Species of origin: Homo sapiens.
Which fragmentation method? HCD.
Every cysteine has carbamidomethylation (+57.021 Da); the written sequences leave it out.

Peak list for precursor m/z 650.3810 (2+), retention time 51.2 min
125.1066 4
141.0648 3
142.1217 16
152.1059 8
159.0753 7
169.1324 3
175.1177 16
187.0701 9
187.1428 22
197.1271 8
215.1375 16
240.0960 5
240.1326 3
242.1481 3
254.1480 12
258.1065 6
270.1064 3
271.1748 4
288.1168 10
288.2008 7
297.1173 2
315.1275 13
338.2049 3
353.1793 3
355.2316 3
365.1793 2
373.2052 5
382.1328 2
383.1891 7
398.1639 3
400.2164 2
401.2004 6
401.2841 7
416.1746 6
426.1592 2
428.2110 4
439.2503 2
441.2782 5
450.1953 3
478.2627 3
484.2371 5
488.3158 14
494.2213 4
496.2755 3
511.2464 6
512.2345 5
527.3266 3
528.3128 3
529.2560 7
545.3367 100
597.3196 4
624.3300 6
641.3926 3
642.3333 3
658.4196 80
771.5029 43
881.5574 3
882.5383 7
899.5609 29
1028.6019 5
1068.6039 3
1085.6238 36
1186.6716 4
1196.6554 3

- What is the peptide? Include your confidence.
  - LTGEQLLGSLLR, probability 99%

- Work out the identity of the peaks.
  y5+ 545.3367
y6+ 658.4196
y7+ 771.5029
y10+ 1085.6238
y8+ 899.5609
a2+ 187.1428
b2+ 215.1375
y1+ 175.1177
y4+ 488.3158
GEQ internal 315.1275
b3-H2O+ 254.1480
TGE internal 288.1168
GE internal 187.0701
b2-H2O+ 197.1271
y8-NH3+ 882.5383
y2+ 288.2008
TG internal 159.0753
y3+ 401.2841
b4-H2O+ 383.1891
b5+ 529.2560
TGEQ internal 416.1746
b6-H2O+ 624.3300
EQ internal 258.1065
b5-H2O+ 511.2464
b4+ 401.2004
y8-H2O++ 441.2782
y9+ 1028.6019
EQ-H2O internal 240.0960
b5-NH3+ 512.2345
a4+ 373.2052
y11+ 1186.6716
GEQL internal 428.2110
y2-NH3+ 271.1748
y5-NH3+ 528.3128
y5-H2O+ 527.3266
QL internal 242.1481
y8-H2O+ 881.5574
y6-NH3+ 641.3926
TGE-H2O internal 270.1064
y10-NH3+ 1068.6039
QLL internal 355.2316
TG-H2O internal 141.0648
GEQ-H2O internal 297.1173

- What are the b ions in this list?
  b2, b4 and b5.

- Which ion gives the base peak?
  Ion y5+ is the peak at m/z 545.3367: the last 5 residues (GSLLR), charge 1+.

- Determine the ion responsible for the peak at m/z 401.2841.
  At m/z 401.2841: y3+, corresponding to the last 3 residues (LLR), charge 1+.

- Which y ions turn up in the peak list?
  y1, y2, y3, y4, y5, y6, y7, y8, y9, y10 and y11.